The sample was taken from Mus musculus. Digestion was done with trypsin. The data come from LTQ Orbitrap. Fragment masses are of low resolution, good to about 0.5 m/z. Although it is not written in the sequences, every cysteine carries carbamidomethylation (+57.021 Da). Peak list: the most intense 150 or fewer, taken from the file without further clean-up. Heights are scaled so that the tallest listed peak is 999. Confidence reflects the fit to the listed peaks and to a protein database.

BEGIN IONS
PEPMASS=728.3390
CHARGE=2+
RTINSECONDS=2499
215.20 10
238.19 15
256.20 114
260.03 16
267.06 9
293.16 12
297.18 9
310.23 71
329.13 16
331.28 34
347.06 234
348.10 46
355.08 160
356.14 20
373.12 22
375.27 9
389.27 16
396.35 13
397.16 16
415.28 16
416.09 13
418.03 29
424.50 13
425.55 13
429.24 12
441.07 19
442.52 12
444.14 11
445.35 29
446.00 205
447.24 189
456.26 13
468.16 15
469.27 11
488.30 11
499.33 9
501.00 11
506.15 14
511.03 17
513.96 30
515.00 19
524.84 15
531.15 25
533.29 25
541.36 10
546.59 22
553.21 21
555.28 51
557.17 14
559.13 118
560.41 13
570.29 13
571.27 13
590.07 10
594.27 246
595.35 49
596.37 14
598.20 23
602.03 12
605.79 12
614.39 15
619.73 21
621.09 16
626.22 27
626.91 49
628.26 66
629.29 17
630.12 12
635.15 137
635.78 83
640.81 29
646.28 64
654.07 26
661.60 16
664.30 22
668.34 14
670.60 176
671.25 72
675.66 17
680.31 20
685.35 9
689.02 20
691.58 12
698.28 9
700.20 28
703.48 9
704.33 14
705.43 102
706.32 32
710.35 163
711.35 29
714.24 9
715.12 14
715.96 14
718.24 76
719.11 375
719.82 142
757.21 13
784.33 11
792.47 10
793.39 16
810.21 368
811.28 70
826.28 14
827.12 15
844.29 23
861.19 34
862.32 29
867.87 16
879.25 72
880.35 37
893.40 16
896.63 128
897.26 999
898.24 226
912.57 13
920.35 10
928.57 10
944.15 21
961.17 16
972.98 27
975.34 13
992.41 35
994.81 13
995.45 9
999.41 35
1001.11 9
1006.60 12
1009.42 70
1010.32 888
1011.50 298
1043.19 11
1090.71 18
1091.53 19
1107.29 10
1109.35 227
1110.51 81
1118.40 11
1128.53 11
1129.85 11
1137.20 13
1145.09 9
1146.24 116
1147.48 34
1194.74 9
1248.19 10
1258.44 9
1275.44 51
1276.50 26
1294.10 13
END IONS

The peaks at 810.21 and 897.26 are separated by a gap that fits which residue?
With a residue mass of 87.03, serine (S) matches the gap of 87.05.

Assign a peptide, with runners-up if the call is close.
DACVISSEFHER[+6.0201]
Chance of being right: 0.99
Alternatives: -

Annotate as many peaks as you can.
y_2 310.23
b_3 347.06
a_4 418.03
b_4 446.00
a_5 531.15
y_9++ 555.28
b_5 559.13
y_4 594.27
y_4 13C 595.35
b_6-H2O 628.26
b_6-H2O 13C 629.29
y_10++ 635.15
b_6 646.28
y_11++ 670.60
prec-H2O++ 719.11
y_6 810.21
y_6 13C 811.28
b_8-H2O 844.29
y_7-H2O 879.25
y_7 897.26
y_7 13C 898.24
y_8-H2O 992.41
b_9 1009.42
y_8 1010.32
y_8 13C 1011.50
y_9 1109.35
y_9 13C 1110.51
b_10 1146.24
b_11 1275.44
b_11 13C 1276.50

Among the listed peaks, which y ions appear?
y2, y4, y6, y7, y8, y9, y10 and y11.